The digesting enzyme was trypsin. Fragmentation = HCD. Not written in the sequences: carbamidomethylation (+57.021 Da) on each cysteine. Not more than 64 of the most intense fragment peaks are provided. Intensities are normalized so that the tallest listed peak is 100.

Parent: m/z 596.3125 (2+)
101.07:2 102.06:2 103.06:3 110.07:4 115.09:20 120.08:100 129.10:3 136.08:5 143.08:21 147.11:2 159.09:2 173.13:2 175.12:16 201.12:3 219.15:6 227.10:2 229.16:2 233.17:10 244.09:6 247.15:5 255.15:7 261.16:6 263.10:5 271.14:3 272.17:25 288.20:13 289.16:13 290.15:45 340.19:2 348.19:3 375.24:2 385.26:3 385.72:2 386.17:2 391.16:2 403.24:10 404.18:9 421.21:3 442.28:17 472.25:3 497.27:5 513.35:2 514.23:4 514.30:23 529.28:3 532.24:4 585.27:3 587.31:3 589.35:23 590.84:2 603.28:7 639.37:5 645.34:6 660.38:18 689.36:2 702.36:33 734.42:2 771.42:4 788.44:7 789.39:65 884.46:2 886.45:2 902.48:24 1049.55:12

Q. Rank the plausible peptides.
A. (carb)-VFLSGMPELR
P(correct): 99%
Other possibilities: none close

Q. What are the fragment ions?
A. {"175.12": "y1", "288.20": "y2", "514.30": "y4", "645.34": "y5", "702.36": "y6", "789.39": "y7", "902.48": "y8", "1049.55": "y9", "143.08": "b1", "290.15": "b2", "403.24": "b3", "497.27": "y4-NH3", "884.46": "y8-H2O", "472.25": "b4-H2O", "529.28": "b5-H2O", "115.09": "a1", "375.24": "a3", "587.31": "precursor-H2O^2", "173.13": "int LS-CO", "201.12": "int LS", "227.10": "int PE", "233.17": "int FL-CO", "261.16": "int FL", "340.19": "int PEL", "348.19": "int FLS", "102.06": "E immonium", "120.08": "F immonium"}

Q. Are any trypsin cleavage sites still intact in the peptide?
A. There are none.

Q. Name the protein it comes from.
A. AP-1 complex subunit mu-2 (AP1M2, Q9Y6Q5), residues 202 to 211; number of other genes with the same peptide: 1.

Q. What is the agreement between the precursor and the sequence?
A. The expected m/z is 596.3132, making the error -1.1 ppm.